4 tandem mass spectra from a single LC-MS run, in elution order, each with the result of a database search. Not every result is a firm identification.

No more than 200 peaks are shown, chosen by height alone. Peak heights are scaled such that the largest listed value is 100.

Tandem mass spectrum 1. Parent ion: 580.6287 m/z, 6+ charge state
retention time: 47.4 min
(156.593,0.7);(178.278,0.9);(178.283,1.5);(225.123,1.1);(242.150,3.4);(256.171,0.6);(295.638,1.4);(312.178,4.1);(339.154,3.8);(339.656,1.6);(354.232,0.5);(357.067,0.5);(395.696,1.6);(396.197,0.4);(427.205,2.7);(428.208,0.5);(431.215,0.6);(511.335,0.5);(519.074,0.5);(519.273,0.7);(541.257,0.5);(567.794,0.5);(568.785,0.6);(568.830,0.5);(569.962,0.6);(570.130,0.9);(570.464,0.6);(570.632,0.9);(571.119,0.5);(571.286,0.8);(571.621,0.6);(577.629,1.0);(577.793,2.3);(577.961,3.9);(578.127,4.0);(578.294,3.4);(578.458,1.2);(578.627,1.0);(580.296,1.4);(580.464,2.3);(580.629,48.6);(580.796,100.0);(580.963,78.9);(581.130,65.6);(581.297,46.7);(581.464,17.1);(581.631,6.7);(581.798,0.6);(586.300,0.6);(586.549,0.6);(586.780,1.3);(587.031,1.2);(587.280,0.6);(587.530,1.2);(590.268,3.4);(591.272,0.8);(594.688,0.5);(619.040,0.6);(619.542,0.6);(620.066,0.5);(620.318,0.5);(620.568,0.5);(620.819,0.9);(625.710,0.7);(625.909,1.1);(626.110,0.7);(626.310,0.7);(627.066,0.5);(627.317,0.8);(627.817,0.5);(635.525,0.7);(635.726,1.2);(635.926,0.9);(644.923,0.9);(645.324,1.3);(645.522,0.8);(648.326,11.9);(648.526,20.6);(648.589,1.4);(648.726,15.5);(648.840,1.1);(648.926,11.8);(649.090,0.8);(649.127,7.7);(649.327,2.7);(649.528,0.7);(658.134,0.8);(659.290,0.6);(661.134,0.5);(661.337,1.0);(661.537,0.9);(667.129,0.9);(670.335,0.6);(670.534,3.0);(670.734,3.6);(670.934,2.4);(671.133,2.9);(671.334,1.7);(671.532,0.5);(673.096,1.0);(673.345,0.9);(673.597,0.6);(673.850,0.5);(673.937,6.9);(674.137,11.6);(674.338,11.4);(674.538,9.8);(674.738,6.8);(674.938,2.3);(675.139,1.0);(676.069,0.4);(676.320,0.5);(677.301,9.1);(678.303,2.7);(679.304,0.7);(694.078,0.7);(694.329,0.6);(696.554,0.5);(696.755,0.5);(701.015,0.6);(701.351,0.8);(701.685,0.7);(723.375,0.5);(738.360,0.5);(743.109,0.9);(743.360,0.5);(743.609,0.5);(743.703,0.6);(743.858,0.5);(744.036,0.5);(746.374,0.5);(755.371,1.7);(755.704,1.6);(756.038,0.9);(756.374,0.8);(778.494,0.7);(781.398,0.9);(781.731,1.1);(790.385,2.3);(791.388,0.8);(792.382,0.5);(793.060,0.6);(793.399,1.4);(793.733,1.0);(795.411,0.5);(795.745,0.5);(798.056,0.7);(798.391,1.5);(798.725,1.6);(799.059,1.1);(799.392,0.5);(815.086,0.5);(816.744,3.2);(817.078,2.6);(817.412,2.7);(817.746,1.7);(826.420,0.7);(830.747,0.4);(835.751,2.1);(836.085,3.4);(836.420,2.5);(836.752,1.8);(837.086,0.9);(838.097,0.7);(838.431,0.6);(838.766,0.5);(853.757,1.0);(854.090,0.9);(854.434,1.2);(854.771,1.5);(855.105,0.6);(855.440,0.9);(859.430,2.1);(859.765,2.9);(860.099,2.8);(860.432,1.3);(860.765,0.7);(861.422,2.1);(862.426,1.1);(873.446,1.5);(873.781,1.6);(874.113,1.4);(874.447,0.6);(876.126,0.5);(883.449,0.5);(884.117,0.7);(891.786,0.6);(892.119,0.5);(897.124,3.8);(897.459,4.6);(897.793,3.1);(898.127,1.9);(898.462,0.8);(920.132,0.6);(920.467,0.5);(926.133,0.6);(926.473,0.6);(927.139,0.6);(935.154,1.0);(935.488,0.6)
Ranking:
1) IQLRPVAIDEERFENRPMM(ox)YIALSYDHR (prob. 60%)
2) IQLRPVAIDEERFENRPM(ox)MYIALSYDHR (prob. 30%)
Same sequence; the site is what is uncertain.
Source protein: Dihydrolipoyllysine-residue succinyltransferase component of 2-oxoglutarate dehydrogenase complex (odhB, P16263)
Peak labels for the first candidate:
precursor^6 isotope: 580.796
precursor^6 2nd isotope: 580.963
precursor^6 3rd isotope: 581.130
precursor^6: 580.629
y5: 677.301
b22+++ isotope: 897.459
y2: 312.178
precursor-NH3^6 2nd isotope: 578.127
precursor-NH3^6 isotope: 577.961
y5++: 339.154
b22+++: 897.124
b20+++ isotope: 836.085
b2: 242.150
y4: 590.268
precursor-NH3^6 3rd isotope: 578.294
b22+++ 2nd isotope: 897.793
y3: 427.205
y5 isotope: 678.303
b20+++ 2nd isotope: 836.420
precursor-NH3^6: 577.793
y6: 790.385
b20+++: 835.751
y7: 861.422
b22+++ 3rd isotope: 898.127
b20+++ 3rd isotope: 836.752
y6++: 395.696
y5++ isotope: 339.656
b21+++ isotope: 873.781
b21+++: 873.446
b21+++ 2nd isotope: 874.113
y4++: 295.638
b2-NH3: 225.123
y7 isotope: 862.426
b19+++ isotope: 781.731
precursor-H2O^6: 577.629
precursor-CH4SO^6 isotope: 570.130
b19+++: 781.398
y6 isotope: 791.388
y4 isotope: 591.272
b7: 778.494
y2++: 156.593
y5 2nd isotope: 679.304
b21+++ 3rd isotope: 874.447
y7++: 431.215
b4++: 256.171
precursor-CH4SO^6: 569.962
y5-H2O: 659.290
precursor^5: 696.554
y3 isotope: 428.208
precursor^5 isotope: 696.755
b6++: 354.232
b4: 511.335
y6++ isotope: 396.197

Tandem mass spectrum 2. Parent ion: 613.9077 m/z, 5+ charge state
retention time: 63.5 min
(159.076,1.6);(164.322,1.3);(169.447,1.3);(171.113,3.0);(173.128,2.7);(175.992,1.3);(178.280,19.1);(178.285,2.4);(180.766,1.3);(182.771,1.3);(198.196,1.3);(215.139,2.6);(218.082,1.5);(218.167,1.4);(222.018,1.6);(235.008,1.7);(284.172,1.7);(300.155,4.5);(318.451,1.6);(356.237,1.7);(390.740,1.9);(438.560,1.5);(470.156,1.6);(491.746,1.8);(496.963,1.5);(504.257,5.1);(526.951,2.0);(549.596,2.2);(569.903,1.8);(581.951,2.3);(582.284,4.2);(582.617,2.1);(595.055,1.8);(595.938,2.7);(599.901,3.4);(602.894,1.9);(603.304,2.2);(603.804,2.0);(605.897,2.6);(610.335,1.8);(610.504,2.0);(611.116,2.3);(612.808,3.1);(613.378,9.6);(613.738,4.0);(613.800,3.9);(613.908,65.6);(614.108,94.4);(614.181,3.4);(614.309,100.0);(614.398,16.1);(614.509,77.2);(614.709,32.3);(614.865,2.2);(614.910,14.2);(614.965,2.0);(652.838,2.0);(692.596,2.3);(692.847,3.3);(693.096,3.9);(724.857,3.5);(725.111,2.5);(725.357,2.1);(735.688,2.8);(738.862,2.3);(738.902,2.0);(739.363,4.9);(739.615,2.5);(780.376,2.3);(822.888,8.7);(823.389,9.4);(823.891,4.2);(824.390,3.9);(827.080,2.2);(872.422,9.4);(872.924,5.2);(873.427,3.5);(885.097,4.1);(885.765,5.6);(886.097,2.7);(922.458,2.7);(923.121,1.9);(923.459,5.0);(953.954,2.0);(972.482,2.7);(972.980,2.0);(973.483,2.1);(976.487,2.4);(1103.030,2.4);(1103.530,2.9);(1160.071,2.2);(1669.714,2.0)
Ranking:
1) LGELC[+71.0371]LEHGVTVVSDEIHSDLMLYGHK (prob. 90%)
Source protein: Cystathionine beta-lyase PatB (patB, Q08432)
Peak labels:
precursor^5 2nd isotope: 614.309
precursor^5 isotope: 614.108
precursor^5 3rd isotope: 614.509
precursor^5: 613.908
y14++ isotope: 823.389
y15++: 872.422
y14++: 822.888
y15++ isotope: 872.924
y4: 504.257
b3: 300.155
y15+++ isotope: 582.284
y14++ 2nd isotope: 823.891
y23+++: 885.097
y14++ 3rd isotope: 824.390
y15++ 2nd isotope: 873.427
b2: 171.113
b20++ isotope: 1103.530
b20+++: 735.688
y17++: 972.482
y8: 976.487
b20++: 1103.030
y15+++: 581.951
b11-H2O++: 603.304
y22+++: 827.080
y17++ 2nd isotope: 973.483
y15+++ 2nd isotope: 582.617
b12-H2O++: 652.838
b11-H2O++ isotope: 603.804
y17++ isotope: 972.980
precursor-NH3^5: 610.504
y2: 284.172
y11+++: 438.560

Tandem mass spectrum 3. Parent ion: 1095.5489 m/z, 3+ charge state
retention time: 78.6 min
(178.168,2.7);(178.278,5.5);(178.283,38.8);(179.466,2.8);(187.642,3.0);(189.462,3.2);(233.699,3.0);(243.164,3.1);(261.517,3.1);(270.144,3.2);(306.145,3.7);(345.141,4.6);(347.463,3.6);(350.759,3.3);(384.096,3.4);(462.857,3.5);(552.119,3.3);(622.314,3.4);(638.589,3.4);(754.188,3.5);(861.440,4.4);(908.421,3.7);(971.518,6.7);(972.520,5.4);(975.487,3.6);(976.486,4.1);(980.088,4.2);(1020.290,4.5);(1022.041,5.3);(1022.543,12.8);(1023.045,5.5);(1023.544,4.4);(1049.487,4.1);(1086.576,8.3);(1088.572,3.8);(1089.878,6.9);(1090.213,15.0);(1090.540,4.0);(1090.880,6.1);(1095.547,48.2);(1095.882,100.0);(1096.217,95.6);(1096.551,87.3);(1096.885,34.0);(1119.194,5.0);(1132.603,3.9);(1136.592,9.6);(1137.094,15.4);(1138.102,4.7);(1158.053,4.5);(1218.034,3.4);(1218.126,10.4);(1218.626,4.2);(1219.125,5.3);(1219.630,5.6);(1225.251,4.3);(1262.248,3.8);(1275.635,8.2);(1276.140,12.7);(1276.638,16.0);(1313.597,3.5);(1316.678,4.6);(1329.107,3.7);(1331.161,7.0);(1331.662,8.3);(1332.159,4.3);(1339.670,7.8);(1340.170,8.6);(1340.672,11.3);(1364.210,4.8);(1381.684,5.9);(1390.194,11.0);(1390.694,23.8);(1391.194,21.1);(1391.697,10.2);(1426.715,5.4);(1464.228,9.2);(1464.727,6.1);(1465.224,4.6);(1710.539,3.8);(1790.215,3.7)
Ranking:
1) LSSAFTQDYTQTGGIEAVVEVLNGVDRGTEK (prob. 90%)
Chemical formula: C141H226N38O52
Theoretical neutral mass: 3283.6208 Da
Source protein: Flagellar motor switch protein FliG (fliG, P23448)
Stretches of unproven order: L1-F5, T10-Q11, G13-V19, E20-V21, G24-K31
Peak labels:
precursor+++ isotope: 1095.882
precursor+++ 2nd isotope: 1096.217
precursor+++ 3rd isotope: 1096.551
precursor+++: 1095.547
y26++ isotope: 1390.694
y26++ 2nd isotope: 1391.194
y24++ 2nd isotope: 1276.638
y22++ isotope: 1137.094
precursor-NH3+++ isotope: 1090.213
y24++ isotope: 1276.140
y25++ 2nd isotope: 1340.672
y26++: 1390.194
y23++: 1218.126
y26++ 3rd isotope: 1391.697
y22++: 1136.592
y25++ isotope: 1340.170
y25-NH3++ isotope: 1331.662
y24++: 1275.635
y25++: 1339.670
y25-NH3++: 1331.161
precursor-NH3+++: 1089.878
y19++: 971.518
precursor-NH3+++ 3rd isotope: 1090.880
y26-NH3++: 1381.684
y23++ 3rd isotope: 1219.630
y23++ 2nd isotope: 1219.125
y20++: 1022.041
int TQD: 345.141
y12: 1316.678
y8: 861.440
y25-NH3++ 2nd isotope: 1332.159
y23++ isotope: 1218.626
y9 isotope: 976.486
precursor-NH3+++ 2nd isotope: 1090.540
y10: 1088.572
int SAF: 306.145
y9: 975.487
b3-H2O: 270.144

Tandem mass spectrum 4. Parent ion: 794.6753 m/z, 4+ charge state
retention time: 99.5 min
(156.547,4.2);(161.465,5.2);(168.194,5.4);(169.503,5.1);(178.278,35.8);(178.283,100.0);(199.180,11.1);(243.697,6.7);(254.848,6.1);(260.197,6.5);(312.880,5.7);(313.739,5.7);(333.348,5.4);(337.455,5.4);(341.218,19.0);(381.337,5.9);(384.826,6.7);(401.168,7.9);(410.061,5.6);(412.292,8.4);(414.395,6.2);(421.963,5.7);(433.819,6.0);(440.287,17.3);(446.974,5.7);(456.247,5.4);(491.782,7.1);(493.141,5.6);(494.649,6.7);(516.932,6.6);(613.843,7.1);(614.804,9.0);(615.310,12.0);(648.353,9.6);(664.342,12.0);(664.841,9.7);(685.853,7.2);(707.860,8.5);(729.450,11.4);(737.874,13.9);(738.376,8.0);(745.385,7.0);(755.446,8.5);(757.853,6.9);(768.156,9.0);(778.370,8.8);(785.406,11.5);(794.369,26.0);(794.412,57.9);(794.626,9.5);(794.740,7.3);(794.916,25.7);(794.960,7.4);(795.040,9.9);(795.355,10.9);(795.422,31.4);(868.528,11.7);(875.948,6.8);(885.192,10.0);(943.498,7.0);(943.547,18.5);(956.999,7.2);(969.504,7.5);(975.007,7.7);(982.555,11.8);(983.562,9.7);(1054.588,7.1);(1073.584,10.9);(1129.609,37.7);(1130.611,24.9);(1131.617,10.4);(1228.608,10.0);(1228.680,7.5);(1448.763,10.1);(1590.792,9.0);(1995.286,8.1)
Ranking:
1) ILNVPFAIADATSLTEAGYVGEDVENILLK (prob. 90%)
Chemical formula: C144H231N33O47
Theoretical neutral mass: 3174.6700 Da
Source protein: ATP-dependent Clp protease ATP-binding subunit ClpX (clpX, P50866)
Stretches of unproven order: I1-N3, P5-A7, A9-D10, A11-A17, G18-Y19, G21-E22, D23-V24, E25-L28, L29-K30
Peak labels:
y10: 1129.609
y10 isotope: 1130.611
b3: 341.218
y8: 943.547
b4: 440.287
int PFAIAD: 615.310
b8: 868.528
y6: 729.450
a2: 199.180
y10 2nd isotope: 1131.617
y13: 1448.763
b7: 755.446
a4: 412.292
int VGED: 401.168
y11: 1228.680
b10: 1054.588
y2: 260.197
int VENI: 456.247

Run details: Organism: Bacillus subtilis subsp. subtilis str. 168. In-cell crosslinking mass spectrometry with the cleavable crosslinker DSSO was used to map protein-protein interactions in Bacillus subtilis. For this dataset the soluble proteome of crosslinked cells was separated by protein size exclusion chromatography into pools, each digested, with crosslinked peptides enriched and fractionated by cation exchange and peptide size exclusion chromatography before LC-MS; results were used to validate AlphaFold-Multimer models. Experimental condition: strain: 168; material: cells, soluble proteome; treatment: in-cell crosslinking with DSSO; extract: crosslinked peptides enriched by cation exchange and size exclusion chromatography. Digested with trypsin. Instrument: Orbitrap Fusion Lumos.